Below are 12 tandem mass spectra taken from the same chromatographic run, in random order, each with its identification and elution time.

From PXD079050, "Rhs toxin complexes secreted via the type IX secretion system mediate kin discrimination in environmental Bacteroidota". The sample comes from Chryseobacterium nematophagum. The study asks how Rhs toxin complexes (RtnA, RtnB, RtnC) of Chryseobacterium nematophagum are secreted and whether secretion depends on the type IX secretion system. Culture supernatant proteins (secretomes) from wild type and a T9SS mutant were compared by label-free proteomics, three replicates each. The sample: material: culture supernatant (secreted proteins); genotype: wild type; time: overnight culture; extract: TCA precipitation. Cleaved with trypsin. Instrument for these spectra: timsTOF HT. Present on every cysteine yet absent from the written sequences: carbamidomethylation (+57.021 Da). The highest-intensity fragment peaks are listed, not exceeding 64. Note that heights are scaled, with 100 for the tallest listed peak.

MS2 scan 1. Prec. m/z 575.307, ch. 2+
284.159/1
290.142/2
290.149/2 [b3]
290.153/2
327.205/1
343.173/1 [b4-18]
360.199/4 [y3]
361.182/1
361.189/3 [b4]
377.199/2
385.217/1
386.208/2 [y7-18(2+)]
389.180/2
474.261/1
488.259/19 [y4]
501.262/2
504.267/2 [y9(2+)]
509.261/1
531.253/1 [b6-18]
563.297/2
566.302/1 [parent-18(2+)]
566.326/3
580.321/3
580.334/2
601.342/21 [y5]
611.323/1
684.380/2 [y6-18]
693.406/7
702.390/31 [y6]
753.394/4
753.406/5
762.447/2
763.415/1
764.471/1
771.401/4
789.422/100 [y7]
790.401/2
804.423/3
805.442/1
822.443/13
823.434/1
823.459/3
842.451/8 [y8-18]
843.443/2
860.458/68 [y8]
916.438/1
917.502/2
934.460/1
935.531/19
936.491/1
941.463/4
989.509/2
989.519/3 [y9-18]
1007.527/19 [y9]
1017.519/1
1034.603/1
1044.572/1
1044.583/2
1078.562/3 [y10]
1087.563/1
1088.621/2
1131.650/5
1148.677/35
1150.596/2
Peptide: AAFASTLQNAR
Est. probability: 99%
Retention time: 28.2 min

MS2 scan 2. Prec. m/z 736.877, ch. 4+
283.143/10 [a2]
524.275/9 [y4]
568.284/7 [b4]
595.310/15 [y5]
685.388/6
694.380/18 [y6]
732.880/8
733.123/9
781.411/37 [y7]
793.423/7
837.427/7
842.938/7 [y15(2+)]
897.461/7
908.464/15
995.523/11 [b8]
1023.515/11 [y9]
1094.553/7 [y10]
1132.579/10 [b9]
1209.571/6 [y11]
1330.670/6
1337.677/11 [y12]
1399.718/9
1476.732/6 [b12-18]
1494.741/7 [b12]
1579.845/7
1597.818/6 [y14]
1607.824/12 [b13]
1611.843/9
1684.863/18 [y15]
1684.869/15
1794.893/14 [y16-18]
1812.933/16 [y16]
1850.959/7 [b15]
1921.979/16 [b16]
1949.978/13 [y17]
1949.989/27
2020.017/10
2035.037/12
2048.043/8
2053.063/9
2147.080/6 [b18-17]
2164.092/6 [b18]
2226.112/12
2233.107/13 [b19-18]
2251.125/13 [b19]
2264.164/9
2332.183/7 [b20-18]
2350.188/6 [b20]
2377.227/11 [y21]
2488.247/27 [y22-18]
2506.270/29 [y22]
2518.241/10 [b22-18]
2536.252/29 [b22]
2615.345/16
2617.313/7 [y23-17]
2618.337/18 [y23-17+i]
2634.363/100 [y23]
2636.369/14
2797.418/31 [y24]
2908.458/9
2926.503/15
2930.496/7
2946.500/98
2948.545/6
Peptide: FYKENTLVHQSFIKDANQSVADYVK
Est. probability: 99%
Retention time: 38.6 min

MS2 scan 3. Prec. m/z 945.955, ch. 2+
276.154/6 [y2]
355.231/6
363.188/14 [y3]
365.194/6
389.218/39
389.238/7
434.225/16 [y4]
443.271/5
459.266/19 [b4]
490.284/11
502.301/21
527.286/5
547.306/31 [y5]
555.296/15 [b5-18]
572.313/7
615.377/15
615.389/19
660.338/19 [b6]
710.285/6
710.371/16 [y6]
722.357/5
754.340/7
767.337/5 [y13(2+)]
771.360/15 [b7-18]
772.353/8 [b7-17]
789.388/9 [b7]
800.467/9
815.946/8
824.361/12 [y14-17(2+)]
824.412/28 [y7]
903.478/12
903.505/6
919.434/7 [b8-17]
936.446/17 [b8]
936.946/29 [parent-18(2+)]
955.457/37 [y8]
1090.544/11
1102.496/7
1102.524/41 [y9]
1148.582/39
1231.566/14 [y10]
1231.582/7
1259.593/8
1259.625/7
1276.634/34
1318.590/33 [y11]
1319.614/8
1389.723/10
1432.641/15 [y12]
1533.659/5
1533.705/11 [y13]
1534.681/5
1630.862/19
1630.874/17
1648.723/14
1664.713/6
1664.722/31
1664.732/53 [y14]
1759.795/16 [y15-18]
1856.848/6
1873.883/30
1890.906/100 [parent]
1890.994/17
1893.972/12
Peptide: LLMTNSEFMNYLASEK
Est. probability: 99%
Further peaks fit a co-eluting peptide: FIQLIQGSTGNEITIEK, charge 2, m/z 946.01; its peaks: b3 389.218, y3 389.238, y4 490.284, b4 502.301, b5 615.389, b7 800.467, y8 903.478, y11 1148.582, y12 1276.634, y13 1389.723, y15 1630.862
Retention time: 51.4 min

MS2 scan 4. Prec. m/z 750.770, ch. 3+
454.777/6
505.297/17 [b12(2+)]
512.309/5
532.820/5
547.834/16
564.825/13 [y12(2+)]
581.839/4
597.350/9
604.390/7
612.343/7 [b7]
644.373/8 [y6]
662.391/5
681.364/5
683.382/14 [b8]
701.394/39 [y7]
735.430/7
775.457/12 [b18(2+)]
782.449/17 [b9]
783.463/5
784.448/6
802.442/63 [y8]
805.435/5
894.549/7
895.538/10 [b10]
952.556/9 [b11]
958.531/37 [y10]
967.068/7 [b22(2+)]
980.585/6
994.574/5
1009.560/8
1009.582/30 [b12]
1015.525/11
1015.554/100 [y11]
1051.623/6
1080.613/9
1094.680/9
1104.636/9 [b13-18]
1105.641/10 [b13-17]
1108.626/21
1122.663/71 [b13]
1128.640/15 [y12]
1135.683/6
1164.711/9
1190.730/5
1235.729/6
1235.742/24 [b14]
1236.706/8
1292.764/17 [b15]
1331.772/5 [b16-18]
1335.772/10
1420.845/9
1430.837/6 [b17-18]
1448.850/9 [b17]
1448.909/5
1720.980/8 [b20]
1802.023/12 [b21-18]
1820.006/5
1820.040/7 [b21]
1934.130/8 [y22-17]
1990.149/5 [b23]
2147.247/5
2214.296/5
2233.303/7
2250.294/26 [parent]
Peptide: GKNAALGAVLGGIIGGVTGNVIGNK
Est. probability: 99%
Retention time: 60.0 min

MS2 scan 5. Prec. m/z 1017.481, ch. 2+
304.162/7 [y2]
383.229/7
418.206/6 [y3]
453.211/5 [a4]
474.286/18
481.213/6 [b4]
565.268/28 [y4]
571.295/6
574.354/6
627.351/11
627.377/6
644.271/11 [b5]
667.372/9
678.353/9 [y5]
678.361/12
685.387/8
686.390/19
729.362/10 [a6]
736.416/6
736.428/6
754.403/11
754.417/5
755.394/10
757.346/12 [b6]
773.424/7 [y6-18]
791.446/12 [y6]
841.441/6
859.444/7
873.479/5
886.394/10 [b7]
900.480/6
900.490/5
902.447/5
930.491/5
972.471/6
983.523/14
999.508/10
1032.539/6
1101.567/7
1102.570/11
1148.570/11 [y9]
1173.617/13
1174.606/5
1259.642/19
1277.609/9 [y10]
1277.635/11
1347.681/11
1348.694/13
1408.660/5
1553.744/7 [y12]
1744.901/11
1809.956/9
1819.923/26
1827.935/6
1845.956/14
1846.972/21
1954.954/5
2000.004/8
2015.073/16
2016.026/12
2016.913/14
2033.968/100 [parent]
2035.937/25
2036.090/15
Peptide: FGFEYIENENLIFNER
Est. probability: 99%
Further peaks fit a co-eluting peptide: SVTLGNLSSATTYYVWIR, charge 2, m/z 1016.03; its peaks: b7 685.387, y5 736.416, b10 930.491, y8 1101.567, y10 1259.642
Retention time: 57.2 min

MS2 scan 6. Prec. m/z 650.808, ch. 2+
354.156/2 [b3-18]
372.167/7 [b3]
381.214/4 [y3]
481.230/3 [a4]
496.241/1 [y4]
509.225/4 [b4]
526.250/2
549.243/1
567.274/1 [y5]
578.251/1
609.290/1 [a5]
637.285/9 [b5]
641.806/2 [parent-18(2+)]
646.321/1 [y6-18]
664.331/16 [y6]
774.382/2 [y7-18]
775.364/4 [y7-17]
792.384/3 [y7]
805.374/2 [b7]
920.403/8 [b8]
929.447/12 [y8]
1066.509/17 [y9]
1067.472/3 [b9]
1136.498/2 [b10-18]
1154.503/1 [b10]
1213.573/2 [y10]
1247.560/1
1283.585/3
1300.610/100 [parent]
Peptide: SFHHQPADFSK
Est. probability: 99%
Retention time: 18.6 min

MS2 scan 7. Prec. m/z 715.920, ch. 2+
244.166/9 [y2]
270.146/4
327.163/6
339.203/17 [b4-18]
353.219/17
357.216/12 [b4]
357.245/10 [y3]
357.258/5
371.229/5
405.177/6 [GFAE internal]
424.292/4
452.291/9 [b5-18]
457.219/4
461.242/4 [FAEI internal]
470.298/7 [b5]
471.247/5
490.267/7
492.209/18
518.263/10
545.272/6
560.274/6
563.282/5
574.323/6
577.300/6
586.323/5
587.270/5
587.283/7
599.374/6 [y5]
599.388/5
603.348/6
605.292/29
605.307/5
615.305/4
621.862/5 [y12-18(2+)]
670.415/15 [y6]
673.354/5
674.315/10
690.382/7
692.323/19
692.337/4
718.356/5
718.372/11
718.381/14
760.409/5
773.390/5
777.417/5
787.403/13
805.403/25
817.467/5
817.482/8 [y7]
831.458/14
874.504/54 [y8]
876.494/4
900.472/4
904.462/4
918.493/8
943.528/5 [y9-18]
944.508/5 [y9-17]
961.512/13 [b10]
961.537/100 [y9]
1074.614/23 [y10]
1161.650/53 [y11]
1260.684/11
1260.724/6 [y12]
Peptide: AVVSLSGFAEIIPK
Est. probability: 99%
Retention time: 57.0 min

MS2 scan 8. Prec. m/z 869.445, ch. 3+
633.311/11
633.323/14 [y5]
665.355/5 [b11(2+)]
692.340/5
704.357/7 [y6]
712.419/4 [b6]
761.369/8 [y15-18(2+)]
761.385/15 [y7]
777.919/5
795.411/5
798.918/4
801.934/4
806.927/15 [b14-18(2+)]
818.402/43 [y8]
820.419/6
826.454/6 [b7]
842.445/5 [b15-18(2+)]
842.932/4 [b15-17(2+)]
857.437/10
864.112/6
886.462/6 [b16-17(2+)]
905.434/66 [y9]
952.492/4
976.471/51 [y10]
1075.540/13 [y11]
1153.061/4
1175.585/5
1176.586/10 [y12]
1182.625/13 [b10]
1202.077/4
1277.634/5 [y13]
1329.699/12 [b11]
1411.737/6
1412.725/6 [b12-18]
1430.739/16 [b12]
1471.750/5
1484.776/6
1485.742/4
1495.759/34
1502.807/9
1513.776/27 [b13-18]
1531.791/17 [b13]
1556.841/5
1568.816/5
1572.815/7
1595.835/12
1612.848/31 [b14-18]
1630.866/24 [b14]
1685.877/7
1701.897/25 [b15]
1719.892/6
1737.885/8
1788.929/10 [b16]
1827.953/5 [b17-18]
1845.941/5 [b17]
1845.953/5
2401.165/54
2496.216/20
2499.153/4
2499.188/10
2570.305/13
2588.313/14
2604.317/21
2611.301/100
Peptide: LRLSNQNLQDFTTVASGGATLDER
Est. probability: 99%
Retention time: 43.7 min

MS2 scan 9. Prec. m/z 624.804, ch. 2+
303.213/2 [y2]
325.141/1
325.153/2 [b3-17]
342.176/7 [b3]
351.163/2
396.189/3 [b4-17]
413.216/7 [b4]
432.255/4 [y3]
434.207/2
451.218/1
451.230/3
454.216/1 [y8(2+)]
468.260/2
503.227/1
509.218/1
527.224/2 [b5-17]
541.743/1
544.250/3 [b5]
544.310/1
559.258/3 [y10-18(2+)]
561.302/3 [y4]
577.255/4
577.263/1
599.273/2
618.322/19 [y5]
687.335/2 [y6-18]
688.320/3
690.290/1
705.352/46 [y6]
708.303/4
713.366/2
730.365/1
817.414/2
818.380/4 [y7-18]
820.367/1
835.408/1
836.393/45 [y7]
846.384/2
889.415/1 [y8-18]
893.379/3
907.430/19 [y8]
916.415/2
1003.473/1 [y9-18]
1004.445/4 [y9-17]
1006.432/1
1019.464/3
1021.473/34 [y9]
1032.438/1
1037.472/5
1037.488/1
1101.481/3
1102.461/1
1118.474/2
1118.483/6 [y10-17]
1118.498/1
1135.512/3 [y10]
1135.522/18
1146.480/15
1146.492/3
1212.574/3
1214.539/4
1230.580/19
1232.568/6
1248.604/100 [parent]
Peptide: LNNAMSGEERK
Est. probability: 99%
Retention time: 17.3 min

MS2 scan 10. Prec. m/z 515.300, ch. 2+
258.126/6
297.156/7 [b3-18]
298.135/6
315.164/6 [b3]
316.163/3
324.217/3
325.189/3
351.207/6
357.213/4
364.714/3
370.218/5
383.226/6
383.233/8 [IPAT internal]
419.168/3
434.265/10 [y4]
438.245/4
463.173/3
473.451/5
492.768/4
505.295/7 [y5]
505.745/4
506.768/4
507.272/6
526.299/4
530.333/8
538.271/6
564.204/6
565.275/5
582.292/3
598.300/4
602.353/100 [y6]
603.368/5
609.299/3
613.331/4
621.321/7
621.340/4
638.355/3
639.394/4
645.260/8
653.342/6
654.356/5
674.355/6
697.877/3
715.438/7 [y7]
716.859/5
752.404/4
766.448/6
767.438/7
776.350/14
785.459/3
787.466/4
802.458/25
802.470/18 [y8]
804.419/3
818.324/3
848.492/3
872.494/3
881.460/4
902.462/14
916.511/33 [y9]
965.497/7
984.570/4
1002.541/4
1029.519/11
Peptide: INSIPATVSK
Est. probability: 99%
Retention time: 26.2 min

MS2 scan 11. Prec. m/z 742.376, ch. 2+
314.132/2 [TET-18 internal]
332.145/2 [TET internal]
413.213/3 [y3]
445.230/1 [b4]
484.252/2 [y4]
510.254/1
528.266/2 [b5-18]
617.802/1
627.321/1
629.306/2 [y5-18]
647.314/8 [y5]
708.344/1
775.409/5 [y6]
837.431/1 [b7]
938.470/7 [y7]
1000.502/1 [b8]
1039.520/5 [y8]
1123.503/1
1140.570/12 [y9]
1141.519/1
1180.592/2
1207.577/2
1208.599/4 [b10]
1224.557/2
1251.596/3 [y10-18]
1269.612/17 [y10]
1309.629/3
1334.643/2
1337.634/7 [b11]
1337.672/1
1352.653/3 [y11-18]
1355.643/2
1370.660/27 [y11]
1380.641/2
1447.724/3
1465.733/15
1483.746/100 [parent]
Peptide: ITETTYKYAHEK
Est. probability: 99%
Retention time: 18.4 min

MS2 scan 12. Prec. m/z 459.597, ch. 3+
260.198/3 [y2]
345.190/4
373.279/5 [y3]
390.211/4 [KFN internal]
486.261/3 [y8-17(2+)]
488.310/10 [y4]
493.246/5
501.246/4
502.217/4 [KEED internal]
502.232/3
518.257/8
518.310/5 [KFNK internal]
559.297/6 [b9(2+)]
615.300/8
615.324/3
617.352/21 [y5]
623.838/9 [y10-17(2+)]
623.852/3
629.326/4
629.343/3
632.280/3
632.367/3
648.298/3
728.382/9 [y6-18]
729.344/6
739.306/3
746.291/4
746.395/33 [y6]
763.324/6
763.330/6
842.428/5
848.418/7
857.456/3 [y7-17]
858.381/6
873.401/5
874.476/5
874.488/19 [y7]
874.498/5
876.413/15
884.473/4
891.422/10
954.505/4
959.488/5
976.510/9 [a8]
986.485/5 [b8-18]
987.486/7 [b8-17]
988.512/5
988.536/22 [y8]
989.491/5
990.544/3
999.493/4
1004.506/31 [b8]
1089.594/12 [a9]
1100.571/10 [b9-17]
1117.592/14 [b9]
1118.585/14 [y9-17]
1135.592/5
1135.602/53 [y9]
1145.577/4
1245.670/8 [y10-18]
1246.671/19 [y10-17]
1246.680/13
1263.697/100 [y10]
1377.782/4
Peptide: IKFNKEEDLIK
Est. probability: 99%
Retention time: 28.0 min